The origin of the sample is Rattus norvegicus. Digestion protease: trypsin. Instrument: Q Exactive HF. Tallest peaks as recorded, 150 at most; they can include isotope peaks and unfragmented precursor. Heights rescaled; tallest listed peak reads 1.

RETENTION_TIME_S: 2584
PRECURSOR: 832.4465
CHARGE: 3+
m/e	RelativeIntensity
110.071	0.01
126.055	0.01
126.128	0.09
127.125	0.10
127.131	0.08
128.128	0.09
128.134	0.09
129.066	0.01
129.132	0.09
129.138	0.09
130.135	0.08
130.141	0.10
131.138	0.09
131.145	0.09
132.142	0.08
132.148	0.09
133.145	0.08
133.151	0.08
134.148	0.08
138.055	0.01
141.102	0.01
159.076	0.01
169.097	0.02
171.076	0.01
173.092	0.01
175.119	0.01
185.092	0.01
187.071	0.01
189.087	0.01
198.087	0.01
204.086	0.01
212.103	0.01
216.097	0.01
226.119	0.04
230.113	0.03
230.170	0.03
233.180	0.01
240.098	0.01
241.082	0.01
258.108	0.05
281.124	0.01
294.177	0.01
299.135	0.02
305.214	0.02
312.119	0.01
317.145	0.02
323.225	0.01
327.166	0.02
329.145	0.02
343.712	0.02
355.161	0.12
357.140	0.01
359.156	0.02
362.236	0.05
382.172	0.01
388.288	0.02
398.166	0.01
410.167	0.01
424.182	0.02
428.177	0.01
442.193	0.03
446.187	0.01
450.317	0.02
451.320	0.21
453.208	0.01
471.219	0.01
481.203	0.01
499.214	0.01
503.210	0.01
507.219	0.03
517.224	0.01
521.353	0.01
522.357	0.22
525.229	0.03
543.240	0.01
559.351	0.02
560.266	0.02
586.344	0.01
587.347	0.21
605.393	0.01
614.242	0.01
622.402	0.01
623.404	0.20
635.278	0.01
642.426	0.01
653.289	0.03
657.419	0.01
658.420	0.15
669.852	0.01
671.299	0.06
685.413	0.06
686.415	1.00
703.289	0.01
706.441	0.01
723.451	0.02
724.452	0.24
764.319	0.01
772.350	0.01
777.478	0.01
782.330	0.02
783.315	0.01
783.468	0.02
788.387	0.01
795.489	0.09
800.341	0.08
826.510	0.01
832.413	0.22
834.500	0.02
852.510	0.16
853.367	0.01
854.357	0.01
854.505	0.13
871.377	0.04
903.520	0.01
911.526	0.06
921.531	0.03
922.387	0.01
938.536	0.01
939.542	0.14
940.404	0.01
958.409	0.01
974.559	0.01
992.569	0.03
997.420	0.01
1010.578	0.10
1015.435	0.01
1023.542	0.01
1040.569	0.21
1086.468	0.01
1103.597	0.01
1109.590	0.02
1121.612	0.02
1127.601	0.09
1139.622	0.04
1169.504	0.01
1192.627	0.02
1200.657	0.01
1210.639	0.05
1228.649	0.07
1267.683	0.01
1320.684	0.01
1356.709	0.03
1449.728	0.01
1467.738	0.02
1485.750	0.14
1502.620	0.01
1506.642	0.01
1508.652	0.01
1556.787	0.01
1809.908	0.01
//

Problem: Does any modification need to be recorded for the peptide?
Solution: Yes, a TMTpro tag on the N-terminus and a TMTpro tag on K20.

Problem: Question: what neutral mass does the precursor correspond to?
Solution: 2494.318 Da, from (m/z − 1.00728) × 3.

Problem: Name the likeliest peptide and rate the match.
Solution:
  [+304.2071]-GPQVPAGESTQEASGATTAK[+304.2071]	0.99

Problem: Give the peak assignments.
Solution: 126.13: tag reporter, 127.13: tag reporter, 127.13: tag reporter, 128.13: tag reporter, 128.13: tag reporter, 129.07: int(AG), 129.13: tag reporter, 129.14: tag reporter, 130.14: tag reporter, 130.14: tag reporter, 131.14: tag reporter, 131.15: tag reporter, 132.14: tag reporter, 132.15: tag reporter, 133.15: tag reporter, 133.15: tag reporter, 134.15: tag reporter, 141.10: int(PA-CO), 159.08: int(AS), 169.10: int(PA), 171.08: int(ST-H2O), 173.09: int(AT), 187.07: int(GE), 189.09: int(ST), 198.09: int(ASG-H2O), 212.10: int(TQ-H2O), 216.10: int(ASG), 226.12: int(PQ), 230.11: int(TQ), 240.10: int(QE-H2O), 258.11: int(QE), 299.14: int(STQ-H2O), 305.21: tag ion, 317.15: int(STQ), 329.15: int(QEA), 355.16: int(PAGE), 359.16: int(TQE), 362.24: b1+, 442.19: int(PAGES), 446.19: int(ESTQ), 451.32: y1+, 522.36: y2+, 543.24: int(PAGEST), 559.35: a3+, 587.35: b3+, 605.39: y3-H2O+, 623.40: y3+, 658.42: a4+, 686.42: b4+, 706.44: y4-H2O+, 724.45: y4+, 777.48: y5-H2O+, 783.47: b5+, 795.49: y5+, 826.51: a6+, 834.50: y6-H2O+, 852.51: y6+, 854.51: b6+, 911.53: b7+, 921.53: y7-H2O+, 939.54: y7+, 992.57: y8-H2O+, 1010.58: y8+, 1023.54: b8-NH3+, 1040.57: b8+, 1109.59: b9-H2O+, 1121.61: y9-H2O+, 1127.60: b9+, 1139.62: y9+, 1200.66: a10+, 1210.64: b10-H2O+, 1228.65: b10+, 1267.68: y10+, 1356.71: b11+, 1467.74: b12-H2O+, 1485.75: b12+, 1556.79: b13+, 1809.91: y16+

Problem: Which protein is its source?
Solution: ATP-binding cassette sub-family D member 1 (Abcd1, D3ZHR2), residues 46 to 65.

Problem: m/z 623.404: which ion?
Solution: m/z 623.404 = y3+; the last 3 residues (TAK), charge 1+.

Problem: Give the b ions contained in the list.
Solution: b1, b3, b4, b5, b6, b7, b8, b9, b10, b11, b12 and b13.